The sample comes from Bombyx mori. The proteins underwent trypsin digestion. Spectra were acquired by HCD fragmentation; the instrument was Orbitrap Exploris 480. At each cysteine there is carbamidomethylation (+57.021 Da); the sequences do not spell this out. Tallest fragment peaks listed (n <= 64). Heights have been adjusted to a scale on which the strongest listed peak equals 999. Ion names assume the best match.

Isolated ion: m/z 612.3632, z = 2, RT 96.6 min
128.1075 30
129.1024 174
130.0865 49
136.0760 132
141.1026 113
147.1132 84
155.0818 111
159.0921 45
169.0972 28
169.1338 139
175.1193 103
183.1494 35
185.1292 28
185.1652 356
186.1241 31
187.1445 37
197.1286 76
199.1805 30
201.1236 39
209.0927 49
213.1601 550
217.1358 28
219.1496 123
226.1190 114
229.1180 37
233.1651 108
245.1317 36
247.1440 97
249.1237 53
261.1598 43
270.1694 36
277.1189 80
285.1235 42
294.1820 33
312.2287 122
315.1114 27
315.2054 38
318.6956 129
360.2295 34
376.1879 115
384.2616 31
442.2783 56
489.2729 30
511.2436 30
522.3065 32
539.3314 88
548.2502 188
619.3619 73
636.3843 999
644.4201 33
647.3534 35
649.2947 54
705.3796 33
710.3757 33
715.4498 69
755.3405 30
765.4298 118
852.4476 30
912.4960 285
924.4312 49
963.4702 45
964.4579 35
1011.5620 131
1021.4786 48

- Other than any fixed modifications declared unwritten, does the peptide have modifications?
  Modifications to report: none.

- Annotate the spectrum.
  175.1193 -> y1; 442.2783 -> y4; 539.3314 -> y5; 270.1694 -> y5²⁺; 636.3843 -> y6; 318.6956 -> y6²⁺; 765.4298 -> y7; 912.4960 -> y8; 1011.5620 -> y9; 213.1601 -> b2; 312.2287 -> b3; 522.3065 -> y5-NH3; 619.3619 -> y6-NH3; 185.1652 -> a2; 155.0818 -> int PG; 219.1496 -> int VF-CO; 247.1440 -> int VF; 249.1237 -> int FE-CO; 277.1189 -> int FE; 360.2295 -> int LVF; 376.1879 -> int VFE; 489.2729 -> int LVFE

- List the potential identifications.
  VLVFEPPPGIR
Conf.: very high

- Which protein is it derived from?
  Dynein heavy chain, cytoplasmic (A0A8R2M4E9), residues 4162 to 4172 (other genes whose proteins hold it: 4).

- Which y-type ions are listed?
  y1, y4, y5, y6, y7, y8 and y9.

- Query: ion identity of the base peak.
  The signal at m/z 636.3843 corresponds to y6, namely the last 6 residues (PPPGIR), charge 1+.